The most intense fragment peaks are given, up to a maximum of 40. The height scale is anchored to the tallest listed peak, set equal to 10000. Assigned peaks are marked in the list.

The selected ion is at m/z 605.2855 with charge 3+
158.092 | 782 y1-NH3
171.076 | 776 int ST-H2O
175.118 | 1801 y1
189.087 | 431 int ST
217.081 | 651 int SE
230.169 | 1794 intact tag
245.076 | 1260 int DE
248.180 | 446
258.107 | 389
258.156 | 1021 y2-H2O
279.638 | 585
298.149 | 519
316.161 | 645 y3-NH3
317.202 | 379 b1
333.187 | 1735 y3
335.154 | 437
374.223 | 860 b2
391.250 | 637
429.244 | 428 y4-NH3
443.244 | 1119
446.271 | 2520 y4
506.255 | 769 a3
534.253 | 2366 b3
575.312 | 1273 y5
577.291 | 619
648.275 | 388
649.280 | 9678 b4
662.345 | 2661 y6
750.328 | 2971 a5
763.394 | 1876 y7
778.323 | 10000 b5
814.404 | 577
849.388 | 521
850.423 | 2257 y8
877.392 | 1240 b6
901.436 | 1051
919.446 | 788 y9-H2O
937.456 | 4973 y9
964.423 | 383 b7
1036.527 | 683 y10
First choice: [+229.1629]-SGC[+57.0215]DEVSSTSEIGTR
Probability correct: 0.99
Alternatives: none
Modifications: a TMT 6/10/11-plex tag on the N-terminus and carbamidomethylation on C3 | Molecular formula: C68[13C]4H121N20[15N]O31S | Monoisotopic mass: 1812.8363 Da | Precursor mass error: -0.9 ppm | Explained intensity: 89% | Cleavages seen: 13 of 14 | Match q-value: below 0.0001 | Protein: Zinc finger protein 106 (ZNF106, Q9H2Y7) | Organism: Homo sapiens | Order taken from the database: G13-T14

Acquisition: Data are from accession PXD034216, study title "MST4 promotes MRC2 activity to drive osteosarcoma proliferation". The material is from Homo sapiens. The digest was prepared with trypsin. Recorded with HCD fragmentation (instrument: Orbitrap Fusion).